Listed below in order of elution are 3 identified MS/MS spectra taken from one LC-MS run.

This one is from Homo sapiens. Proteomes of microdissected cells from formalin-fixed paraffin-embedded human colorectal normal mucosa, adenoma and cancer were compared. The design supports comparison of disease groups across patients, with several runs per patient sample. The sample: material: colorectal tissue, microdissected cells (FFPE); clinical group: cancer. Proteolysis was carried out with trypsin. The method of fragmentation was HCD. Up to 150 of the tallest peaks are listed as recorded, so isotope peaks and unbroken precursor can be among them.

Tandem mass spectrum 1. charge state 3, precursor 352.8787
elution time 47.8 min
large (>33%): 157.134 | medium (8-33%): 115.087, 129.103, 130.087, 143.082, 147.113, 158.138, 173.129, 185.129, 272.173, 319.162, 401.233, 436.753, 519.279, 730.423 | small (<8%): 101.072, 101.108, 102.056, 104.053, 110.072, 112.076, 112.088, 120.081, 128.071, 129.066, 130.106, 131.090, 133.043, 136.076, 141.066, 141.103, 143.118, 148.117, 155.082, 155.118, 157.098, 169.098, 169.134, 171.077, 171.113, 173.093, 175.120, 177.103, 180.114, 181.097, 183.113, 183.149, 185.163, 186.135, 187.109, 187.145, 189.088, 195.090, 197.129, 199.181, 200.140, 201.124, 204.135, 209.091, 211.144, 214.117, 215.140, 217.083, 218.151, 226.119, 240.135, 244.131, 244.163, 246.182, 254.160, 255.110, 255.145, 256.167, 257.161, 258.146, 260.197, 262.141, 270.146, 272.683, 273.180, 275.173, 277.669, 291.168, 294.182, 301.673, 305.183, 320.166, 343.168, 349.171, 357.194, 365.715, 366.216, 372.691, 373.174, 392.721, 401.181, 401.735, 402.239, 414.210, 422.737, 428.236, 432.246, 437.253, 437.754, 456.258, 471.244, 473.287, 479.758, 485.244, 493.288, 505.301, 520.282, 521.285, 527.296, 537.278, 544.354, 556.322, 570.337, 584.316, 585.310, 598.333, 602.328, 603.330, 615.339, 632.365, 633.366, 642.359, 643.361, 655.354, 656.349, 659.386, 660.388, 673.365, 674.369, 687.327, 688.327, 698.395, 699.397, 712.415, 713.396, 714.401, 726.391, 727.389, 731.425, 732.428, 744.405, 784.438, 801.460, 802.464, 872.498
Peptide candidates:
1. ALAAADRLQK (almost certain, 99%)
Calculated monoisotopic mass: 1055.6087 Da | Error: +5.2 ppm | Precursor neutral mass: 1055.614 Da | Residues whose order the peaks leave open: A1-L2, R7-L8
Ion assignments: 101.072 [imm(Q)], 101.108 [imm(K)], 112.088 [imm(R-NH3)], 115.087 [int. AA-CO], 129.103 [y1-H2O], 130.087 [y1-NH3], 130.106 [y1-H2O M+1], 131.090 [y1-NH3 M+1], 143.082 [int. AA], 147.113 [y1], 148.117 [y1 M+1], 157.134 [a2], 158.138 [a2 M+1], 185.129 [b2], 186.135 [b2 M+1], 256.167 [b3], 257.161 [y2-H2O], 258.146 [y2-NH3], 272.683 [y4++], 275.173 [y2], 365.715 [y6++], 366.216 [y6++ M+1], 392.721 [y7-NH3++], 401.233 [y7++], 401.735 [y7++ M+1], 402.239 [y7++ M+2], 414.210 [int. AADR], 428.236 [y8-NH3++], 436.753 [y8++], 437.253 [y8++ M+1], 437.754 [y8++ M+2], 456.258 [int. ADRL], 544.354 [y4], 642.359 [y5-NH3], 643.361 [y5-NH3 M+1], 659.386 [y5], 660.388 [y5 M+1], 712.415 [y6-H2O], 713.396 [y6-NH3], 714.401 [y6-NH3 M+1], 730.423 [y6], 731.425 [y6 M+1], 732.428 [y6 M+2], 784.438 [y7-NH3], 801.460 [y7], 802.464 [y7 M+1], 872.498 [y8]

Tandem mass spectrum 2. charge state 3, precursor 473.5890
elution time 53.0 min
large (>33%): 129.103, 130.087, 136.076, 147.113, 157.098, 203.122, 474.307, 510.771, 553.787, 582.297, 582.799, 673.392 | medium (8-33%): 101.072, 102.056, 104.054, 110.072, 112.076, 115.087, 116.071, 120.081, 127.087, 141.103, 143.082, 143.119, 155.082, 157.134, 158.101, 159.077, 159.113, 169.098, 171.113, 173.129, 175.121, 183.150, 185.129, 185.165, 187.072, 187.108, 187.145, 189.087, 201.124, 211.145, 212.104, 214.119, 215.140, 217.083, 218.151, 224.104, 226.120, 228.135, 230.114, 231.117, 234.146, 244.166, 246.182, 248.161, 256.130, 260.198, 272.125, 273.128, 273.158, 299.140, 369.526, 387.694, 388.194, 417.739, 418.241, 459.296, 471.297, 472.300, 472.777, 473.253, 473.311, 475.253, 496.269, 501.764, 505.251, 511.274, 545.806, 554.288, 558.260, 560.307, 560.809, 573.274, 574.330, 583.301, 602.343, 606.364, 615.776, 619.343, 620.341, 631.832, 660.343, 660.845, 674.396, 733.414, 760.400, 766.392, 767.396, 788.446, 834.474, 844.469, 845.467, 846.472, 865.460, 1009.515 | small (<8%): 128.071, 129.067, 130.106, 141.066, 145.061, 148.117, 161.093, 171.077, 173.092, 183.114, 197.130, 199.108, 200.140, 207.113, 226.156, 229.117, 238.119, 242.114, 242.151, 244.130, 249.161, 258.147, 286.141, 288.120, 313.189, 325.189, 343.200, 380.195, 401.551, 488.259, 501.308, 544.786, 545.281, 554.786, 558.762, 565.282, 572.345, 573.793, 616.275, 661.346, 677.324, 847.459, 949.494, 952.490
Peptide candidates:
1. VGVGPGSVC[Carbamidomethyl]TTRTK (almost certain, 99%)
Calculated monoisotopic mass: 1417.7347 Da | Error: +7.3 ppm | Precursor neutral mass: 1417.745 Da | Residues whose order the peaks leave open: T10-R12
Ion assignments: 116.071 [y2-NH3++], 129.103 [a2], 130.087 [y1-NH3], 130.106 [a2 M+1], 147.113 [y1], 148.117 [y1 M+1], 157.098 [b2], 212.104 [int. GPG], 214.119 [int. GVG], 224.104 [int. PGS-H2O], 226.120 [int. GSV-H2O], 242.114 [int. PGS], 244.130 [int. GSV], 248.161 [y2], 313.189 [b4], 544.786 [y10-H2O++], 553.787 [y10++], 554.288 [y10++ M+1], 554.786 [y10++ M+2], 582.297 [y11++], 582.799 [y11++ M+1], 583.301 [y11++ M+2], 606.364 [y5], 631.832 [y12++], 660.343 [y13++], 660.845 [y13++ M+1], 661.346 [y13++ M+2], 766.392 [y6], 767.396 [y6 M+1], 865.460 [y7], 952.490 [y8], 1009.515 [y9]

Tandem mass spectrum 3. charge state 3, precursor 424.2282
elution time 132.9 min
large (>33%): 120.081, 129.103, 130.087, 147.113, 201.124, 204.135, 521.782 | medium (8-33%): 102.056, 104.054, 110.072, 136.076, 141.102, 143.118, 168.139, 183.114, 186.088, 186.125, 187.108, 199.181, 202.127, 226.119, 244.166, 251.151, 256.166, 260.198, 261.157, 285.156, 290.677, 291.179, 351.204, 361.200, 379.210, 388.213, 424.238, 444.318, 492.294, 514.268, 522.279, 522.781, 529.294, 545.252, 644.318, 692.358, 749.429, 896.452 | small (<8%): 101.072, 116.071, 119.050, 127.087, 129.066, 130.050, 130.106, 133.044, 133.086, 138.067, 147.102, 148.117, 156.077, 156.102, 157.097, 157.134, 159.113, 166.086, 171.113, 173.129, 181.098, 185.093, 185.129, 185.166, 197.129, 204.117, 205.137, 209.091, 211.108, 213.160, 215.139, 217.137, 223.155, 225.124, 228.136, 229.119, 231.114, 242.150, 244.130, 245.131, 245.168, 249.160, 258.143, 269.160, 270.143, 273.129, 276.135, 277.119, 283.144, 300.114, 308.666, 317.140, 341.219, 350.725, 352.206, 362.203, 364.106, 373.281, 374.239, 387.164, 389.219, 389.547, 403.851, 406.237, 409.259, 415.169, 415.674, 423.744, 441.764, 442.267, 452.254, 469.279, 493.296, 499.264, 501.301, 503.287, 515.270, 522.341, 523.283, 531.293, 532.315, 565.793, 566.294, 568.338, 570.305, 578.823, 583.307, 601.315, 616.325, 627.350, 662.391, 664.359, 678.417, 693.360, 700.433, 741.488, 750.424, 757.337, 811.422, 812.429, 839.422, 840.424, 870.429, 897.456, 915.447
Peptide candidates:
1. DLC[Carbamidomethyl]RVLYFGK (almost certain, 99%)
Calculated monoisotopic mass: 1269.6540 Da | Error: +6.9 ppm | Precursor neutral mass: 1269.663 Da | Residues whose order the peaks leave open: D1-L2
Ion assignments: 120.081 [imm(F)], 129.103 [y1-H2O], 130.087 [y1-NH3], 130.106 [y1-H2O M+1], 133.044 [imm(C(cam))], 136.076 [imm(Y)], 147.113 [y1], 148.117 [y1 M+1], 185.166 [int. VL-CO], 186.125 [y2-H2O], 187.108 [y2-NH3], 201.124 [a2], 202.127 [a2 M+1], 204.135 [y2], 205.137 [y2 M+1], 211.108 [b2-H2O], 213.160 [int. VL], 229.119 [b2], 273.129 [b4++], 317.140 [int. C[Carbamidomethyl]R], 351.204 [y3], 352.206 [y3 M+1], 379.210 [b6++], 441.764 [y7++], 442.267 [y7++ M+1], 514.268 [y4], 515.270 [y4 M+1], 521.782 [y8++], 522.279 [y8++ M+1], 522.781 [y8++ M+2], 523.283 [y8++ M+3], 529.294 [int. LC[Carbamidomethyl]RV], 545.252 [b4], 616.325 [a5], 627.350 [y5], 644.318 [b5]